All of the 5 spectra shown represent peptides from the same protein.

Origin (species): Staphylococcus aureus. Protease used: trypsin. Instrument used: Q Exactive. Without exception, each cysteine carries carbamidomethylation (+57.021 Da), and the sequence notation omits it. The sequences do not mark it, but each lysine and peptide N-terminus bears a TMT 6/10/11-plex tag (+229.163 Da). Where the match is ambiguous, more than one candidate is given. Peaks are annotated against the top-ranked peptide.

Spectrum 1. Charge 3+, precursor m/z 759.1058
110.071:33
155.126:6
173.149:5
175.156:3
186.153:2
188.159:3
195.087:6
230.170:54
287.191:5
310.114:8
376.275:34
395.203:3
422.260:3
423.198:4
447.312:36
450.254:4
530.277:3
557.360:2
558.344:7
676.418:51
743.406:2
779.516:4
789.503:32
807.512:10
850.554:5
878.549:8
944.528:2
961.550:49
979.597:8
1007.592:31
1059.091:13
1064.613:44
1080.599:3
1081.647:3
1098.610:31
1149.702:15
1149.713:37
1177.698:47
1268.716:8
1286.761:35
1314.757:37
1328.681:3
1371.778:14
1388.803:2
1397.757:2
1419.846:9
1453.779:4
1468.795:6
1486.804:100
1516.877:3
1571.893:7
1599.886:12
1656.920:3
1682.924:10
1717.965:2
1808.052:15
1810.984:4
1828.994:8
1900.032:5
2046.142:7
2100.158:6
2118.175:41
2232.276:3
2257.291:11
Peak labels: immonium H = 110.071; HG internal = 195.087; cleaved tag = 230.170; b1 = 287.191; HGD internal = 310.114; y1 = 376.275; a2 = 422.260; LHGD internal = 423.198; y2 = 447.312; b2 = 450.254; y3-H2O = 557.360; y3-NH3 = 558.344; y4 = 676.418; a3 = 779.516; y5 = 789.503; b3 = 807.512; a4 = 850.554; b4 = 878.549; y7-NH3 = 944.528; y7 = 961.550; a5 = 979.597; b5 = 1007.592; b6 = 1064.613; y8-H2O = 1080.599; y8 = 1098.610; a7 = 1149.702; b7 = 1177.698; y10 = 1268.716; a8 = 1286.761; b8 = 1314.757; b9 = 1371.778; y11 = 1397.757; y12 = 1468.795; b10 = 1486.804; a11 = 1571.893; b11 = 1599.886; b12-H2O = 1682.924; y13-H2O = 1808.052; b13-H2O = 1810.984; b13 = 1828.994; b14 = 1900.032
Interpretation: GYKAEGLHGDITQAK
Posterior probability: 99%

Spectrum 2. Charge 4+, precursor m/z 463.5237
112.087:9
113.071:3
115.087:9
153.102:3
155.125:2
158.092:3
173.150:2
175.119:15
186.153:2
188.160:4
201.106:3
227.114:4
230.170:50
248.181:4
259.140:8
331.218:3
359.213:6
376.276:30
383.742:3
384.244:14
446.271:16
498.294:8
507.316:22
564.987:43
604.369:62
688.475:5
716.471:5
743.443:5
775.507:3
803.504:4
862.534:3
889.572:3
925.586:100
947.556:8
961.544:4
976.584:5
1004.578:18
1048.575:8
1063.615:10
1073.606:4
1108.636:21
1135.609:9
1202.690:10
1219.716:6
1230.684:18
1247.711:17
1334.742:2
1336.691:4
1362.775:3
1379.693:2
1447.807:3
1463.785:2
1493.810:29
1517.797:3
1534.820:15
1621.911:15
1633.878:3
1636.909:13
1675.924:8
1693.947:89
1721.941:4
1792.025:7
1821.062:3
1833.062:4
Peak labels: immonium R-NH3 = 112.087; cleaved tag = 230.170; a1 = 331.218; b1 = 359.213; y1 = 376.276; y10(3+) = 498.294; y2 = 507.316; y3 = 604.369; a2 = 688.475; b2 = 716.471; y4-NH3 = 743.443; a3 = 775.507; b3 = 803.504; b5 = 947.556; y7 = 961.544; a6 = 976.584; b6 = 1004.578; y8 = 1048.575; b7-H2O = 1073.606; y9 = 1135.609; a8 = 1219.716; b8-NH3 = 1230.684; b8 = 1247.711
Interpretation: EKSSGGSRPMK
Posterior probability: 99%

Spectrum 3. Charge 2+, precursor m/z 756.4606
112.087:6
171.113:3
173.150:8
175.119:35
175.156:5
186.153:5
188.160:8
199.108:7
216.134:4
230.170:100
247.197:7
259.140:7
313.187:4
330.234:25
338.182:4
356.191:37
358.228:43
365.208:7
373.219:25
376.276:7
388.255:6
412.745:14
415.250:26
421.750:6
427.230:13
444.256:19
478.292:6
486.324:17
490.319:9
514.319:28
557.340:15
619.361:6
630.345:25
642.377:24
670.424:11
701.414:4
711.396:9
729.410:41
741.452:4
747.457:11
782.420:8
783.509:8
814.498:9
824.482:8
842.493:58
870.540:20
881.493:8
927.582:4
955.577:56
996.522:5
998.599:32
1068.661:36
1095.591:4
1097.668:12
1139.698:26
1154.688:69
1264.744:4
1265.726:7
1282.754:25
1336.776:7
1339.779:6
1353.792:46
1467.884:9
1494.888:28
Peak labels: immonium R-NH3 = 112.087; PT-CO internal = 171.113; y1 = 175.119; PT internal = 199.108; cleaved tag = 230.170; y2-NH3 = 259.140; a1 = 330.234; y3-NH3 = 356.191; b1 = 358.228; y3 = 373.219; b2 = 415.250; y4-NH3 = 427.230; y4 = 444.256; a3 = 486.324; b3 = 514.319; y5 = 557.340; b4 = 642.377; y6 = 670.424; a5 = 701.414; b5-H2O = 711.396; b5 = 729.410; parent-H2O(2+) = 747.457; y7 = 783.509; a6 = 814.498; b6-H2O = 824.482; b6 = 842.493; y8 = 870.540; a7 = 927.582; b7 = 955.577; y9 = 998.599; b8 = 1068.661; y10 = 1097.668; b9 = 1139.698; y11 = 1154.688
Interpretation: QGVQSLILAPTR
Posterior probability: 99%

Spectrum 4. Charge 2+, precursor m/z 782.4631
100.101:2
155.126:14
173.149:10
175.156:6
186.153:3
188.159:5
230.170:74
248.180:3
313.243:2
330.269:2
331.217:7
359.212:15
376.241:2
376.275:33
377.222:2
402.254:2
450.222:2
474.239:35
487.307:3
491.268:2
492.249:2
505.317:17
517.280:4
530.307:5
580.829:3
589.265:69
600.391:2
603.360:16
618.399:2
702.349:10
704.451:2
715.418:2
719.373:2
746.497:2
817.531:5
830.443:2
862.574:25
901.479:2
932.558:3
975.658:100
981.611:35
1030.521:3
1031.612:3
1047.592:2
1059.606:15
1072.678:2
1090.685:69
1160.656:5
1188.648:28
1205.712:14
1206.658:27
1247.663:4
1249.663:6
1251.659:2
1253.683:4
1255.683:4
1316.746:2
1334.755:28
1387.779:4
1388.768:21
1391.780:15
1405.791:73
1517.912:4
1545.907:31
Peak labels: cleaved tag = 230.170; a1 = 331.217; b1 = 359.212; y1 = 376.275; b2 = 474.239; y2-H2O = 487.307; y2 = 505.317; b5(2+) = 530.307; b3 = 589.265; IKE internal = 600.391; y6(2+) = 603.360; b4 = 702.349; DIKE internal = 715.418; y3 = 862.574; y4 = 975.658; a5 = 1031.612; b5 = 1059.606; y5-H2O = 1072.678; y5 = 1090.685; a6 = 1160.656; b6 = 1188.648; y6 = 1205.712
Interpretation: EDDIKEK
Posterior probability: 99%

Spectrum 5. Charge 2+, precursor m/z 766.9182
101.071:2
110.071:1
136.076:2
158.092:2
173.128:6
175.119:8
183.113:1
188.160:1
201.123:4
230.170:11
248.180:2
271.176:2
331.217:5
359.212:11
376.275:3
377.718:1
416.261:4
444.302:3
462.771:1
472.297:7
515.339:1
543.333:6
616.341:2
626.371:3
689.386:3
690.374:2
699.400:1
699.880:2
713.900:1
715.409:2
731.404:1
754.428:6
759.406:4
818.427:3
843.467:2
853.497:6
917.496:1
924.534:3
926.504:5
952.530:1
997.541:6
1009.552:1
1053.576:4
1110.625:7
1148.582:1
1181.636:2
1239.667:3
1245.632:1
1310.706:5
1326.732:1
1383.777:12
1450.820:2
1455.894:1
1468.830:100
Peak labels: immonium Q = 101.071; y1-NH3 = 158.092; y1 = 175.119; cleaved tag = 230.170; y2-NH3 = 271.176; a1 = 331.217; b1 = 359.212; y3 = 416.261; a2 = 444.302; b2 = 472.297; a3 = 515.339; b3 = 543.333; y5 = 616.341; b4-CH4SO = 626.371; b4 = 690.374; y6 = 715.409; b5-CH4SO = 754.428; b5 = 818.427; y7 = 843.467; b6-CH4SO = 853.497; b6 = 917.496; b7-CH4SO = 924.534; y8-CH4SO = 926.504; y9-CH4SO = 997.541; b8-CH4SO = 1053.576; y10-CH4SO = 1110.625; b9-CH4SO = 1181.636; b9 = 1245.632
Interpretation: ELAM(ox)QVAEQLR
Posterior probability: 99%

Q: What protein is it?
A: DEAD-box ATP-dependent RNA helicase CshA (cshA, Q99SH6).

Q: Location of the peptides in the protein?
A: QGVQSLILAPTR (68-79), ELAMQVAEQLR (80-90), GYKAEGLHGDITQAK (264-278), EDDIKEK (379-385), EKSSGGSRPMK (487-497).

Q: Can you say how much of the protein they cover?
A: covered=56; length=506 residues; coverage=11%